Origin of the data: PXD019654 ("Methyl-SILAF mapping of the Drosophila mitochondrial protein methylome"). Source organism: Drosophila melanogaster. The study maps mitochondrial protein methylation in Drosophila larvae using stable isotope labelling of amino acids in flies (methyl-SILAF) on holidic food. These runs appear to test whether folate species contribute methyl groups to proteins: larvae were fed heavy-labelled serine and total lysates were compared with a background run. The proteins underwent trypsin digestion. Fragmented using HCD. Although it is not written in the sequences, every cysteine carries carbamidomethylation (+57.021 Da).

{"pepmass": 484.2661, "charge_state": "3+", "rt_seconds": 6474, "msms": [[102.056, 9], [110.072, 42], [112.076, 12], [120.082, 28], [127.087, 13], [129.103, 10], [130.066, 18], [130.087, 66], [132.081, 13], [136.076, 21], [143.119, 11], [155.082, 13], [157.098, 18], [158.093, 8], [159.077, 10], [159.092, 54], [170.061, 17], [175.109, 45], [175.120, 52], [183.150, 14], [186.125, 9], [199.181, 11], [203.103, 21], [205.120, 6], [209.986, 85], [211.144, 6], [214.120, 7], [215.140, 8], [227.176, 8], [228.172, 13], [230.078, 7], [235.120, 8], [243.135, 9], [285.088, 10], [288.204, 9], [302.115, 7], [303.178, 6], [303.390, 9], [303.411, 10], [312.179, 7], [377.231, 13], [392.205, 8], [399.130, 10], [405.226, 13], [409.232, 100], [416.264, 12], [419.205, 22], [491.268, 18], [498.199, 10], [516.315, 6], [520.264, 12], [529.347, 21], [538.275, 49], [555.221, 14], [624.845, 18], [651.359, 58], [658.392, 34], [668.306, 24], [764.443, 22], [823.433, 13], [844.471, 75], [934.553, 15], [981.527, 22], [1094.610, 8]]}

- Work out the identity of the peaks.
  y(6) (844.471) | imm(W) (159.092) | y(1) (175.120) | a(2) (175.109) | imm(H) (110.072) | y(5) (658.392) | y(7) (981.527) | b(2) (203.103) | y(4) (529.347) | y(7)^2 (491.268) | y(10)^2 (624.845) | int(GPLH) (405.226) | y(3) (416.264) | imm(E) (102.056) | y(8) (1094.610) | y(1)-17 (158.093) | y(2) (303.178)

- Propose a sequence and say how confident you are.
  1. TTGPLHWELLQR 0.99